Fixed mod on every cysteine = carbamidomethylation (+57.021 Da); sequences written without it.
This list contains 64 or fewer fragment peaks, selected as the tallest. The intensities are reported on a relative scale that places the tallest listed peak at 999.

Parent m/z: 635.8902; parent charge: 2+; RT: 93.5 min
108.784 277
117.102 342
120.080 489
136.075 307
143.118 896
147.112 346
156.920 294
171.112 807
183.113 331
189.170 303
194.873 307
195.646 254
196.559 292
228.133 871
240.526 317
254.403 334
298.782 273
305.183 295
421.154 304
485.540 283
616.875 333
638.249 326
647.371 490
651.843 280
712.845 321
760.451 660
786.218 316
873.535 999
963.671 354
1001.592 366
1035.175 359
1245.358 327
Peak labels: a2 at 143.118; y1 at 147.112; b2 at 171.112; y3 at 305.183; y6 at 647.371; y7 at 760.451; y8 at 873.535; y9 at 1001.592
Leading candidate: AVVQLLLQTSAK
Confidence: firm, 99%
Mods: none
Formula: C57H103N15O17
Bonds covered: 7 of 11
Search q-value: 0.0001
Source protein: 15-hydroxyprostaglandin dehydrogenase [NAD(+)] (hpgd, A0A671U0X7)
Observed mass: 1269.766 Da
Residues whose order the peaks leave open: A1-V2, L7-T9, S10-A11

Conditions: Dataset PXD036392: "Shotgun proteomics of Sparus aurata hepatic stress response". The origin of the sample is Sparus aurata. Conditions of this sample: material: liver; trial: overcrowding; time: 54 days. Enzymatic digestion was performed using trypsin. MS instrument: Q Exactive.